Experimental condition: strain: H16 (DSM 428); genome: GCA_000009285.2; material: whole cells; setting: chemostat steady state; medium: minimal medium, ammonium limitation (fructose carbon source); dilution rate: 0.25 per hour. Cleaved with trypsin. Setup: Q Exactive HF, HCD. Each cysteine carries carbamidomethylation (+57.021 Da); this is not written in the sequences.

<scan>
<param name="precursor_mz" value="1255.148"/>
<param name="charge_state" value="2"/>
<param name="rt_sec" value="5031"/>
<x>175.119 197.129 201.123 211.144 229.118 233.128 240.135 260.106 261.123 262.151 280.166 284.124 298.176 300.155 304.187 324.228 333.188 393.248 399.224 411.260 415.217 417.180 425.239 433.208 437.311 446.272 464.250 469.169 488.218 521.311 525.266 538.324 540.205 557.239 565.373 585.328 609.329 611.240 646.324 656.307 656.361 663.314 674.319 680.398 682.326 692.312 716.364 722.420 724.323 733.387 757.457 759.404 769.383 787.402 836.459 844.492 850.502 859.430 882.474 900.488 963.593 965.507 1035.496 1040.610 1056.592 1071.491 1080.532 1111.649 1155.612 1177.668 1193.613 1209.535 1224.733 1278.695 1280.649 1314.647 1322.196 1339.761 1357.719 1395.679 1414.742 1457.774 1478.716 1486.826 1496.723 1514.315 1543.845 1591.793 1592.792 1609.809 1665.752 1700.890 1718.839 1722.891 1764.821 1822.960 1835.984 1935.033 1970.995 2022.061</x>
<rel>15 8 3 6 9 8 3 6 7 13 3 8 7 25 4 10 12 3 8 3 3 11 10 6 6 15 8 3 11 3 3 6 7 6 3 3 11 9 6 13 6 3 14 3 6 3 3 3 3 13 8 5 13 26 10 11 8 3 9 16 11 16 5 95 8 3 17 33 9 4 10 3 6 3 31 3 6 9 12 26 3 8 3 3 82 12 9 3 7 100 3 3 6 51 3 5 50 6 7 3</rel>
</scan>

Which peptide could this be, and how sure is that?
AMGLDSVLIITDSLDENLYLASR (prob. 99%)

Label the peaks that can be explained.
y1 (175.119), internal-SL (201.123), internal-LD (229.118), b3 (260.106), y2 (262.151), y3 (333.188), internal-LDSV (415.217), internal-MGLD (417.180), y4 (446.272), b5 (488.218), b6-H2O (557.239), y5 (609.329), a7 (646.324), b7-H2O (656.307), b7 (674.319), y6 (722.420), a8 (759.404), b8 (787.402), y7 (836.459), b9-H2O (882.474), b9 (900.488), y8 (965.507), y9 (1080.532), y10 (1193.613), y11 (1280.649), y12 (1395.679), y13-H2O (1478.716), y13 (1496.723), y14-H2O (1591.793), y14-NH3 (1592.792), y14 (1609.809), y15 (1722.891), y16 (1835.984), y17 (1935.033), y18 (2022.061)